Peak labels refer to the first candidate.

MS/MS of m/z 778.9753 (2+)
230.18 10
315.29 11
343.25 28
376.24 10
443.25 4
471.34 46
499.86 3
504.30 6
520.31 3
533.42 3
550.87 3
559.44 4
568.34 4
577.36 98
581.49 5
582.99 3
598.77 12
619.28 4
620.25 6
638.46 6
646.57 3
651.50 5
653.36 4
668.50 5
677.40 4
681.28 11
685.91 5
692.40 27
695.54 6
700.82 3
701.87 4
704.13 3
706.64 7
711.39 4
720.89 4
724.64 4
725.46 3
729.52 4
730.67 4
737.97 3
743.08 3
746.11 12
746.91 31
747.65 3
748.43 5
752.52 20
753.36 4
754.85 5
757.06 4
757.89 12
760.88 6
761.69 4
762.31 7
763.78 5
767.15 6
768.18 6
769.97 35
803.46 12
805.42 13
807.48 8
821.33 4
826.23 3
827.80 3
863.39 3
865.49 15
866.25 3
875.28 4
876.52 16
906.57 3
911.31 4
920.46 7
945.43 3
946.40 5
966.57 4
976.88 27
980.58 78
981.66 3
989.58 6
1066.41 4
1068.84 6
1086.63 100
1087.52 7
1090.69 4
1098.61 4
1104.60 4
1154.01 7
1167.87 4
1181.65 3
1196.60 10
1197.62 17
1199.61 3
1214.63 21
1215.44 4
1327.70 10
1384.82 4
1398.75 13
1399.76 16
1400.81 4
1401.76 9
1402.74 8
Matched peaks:
376.24,y1
520.31,y3
577.36,y4
692.40,y5
805.42,y6
876.52,y7
989.58,y8
1086.63,y9
1214.63,y10
343.25,b1
471.34,b2
568.34,b3
681.28,b4
752.52,b5
865.49,b6
980.58,b7
1181.65,b10
1196.60,y10-H2O
1197.62,y10-NH3
315.29,a1
443.25,a2
653.36,a4
769.97,parent-H2O^2+
753.36,b5 M+1
981.66,b7 M+1
1087.52,y9 M+1
1215.44,y10 M+1
Rank 1: [+229.1629]-IQPLAIDGGSK[+229.1629] [0.99]
Modified residues: a TMT 6/10/11-plex tag on the N-terminus and a TMT 6/10/11-plex tag on K11; Elemental formula: C64[13C]8H123N15[15N]2O20; Calculated monoisotopic mass: 1555.9339 Da; Mass error: +1.4 ppm; Share of listed intensity explained: 58%; Bonds covered: 9 of 10; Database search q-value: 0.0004; Protein match: DNA repair and recombination protein RAD54-like (RAD54L, Q92698); Protein positions: 238-248; Organism: Homo sapiens

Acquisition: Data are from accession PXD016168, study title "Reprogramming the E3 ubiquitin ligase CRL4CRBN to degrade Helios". Source species: Homo sapiens. Conditions of this sample: run type: fraction series; strain: Jurkat; material: cells; health: T-cell acute lymphoblastic leukemia cell line; time: 4 hours; tmt channels: vehicle (DMSO) x3, ALV1 1 µM, ALV2 1 µM; fraction: 2. Cleavage enzyme: trypsin. Measured on Orbitrap Fusion Lumos (CID). MS2 resolution: low (0.5 m/z tolerance).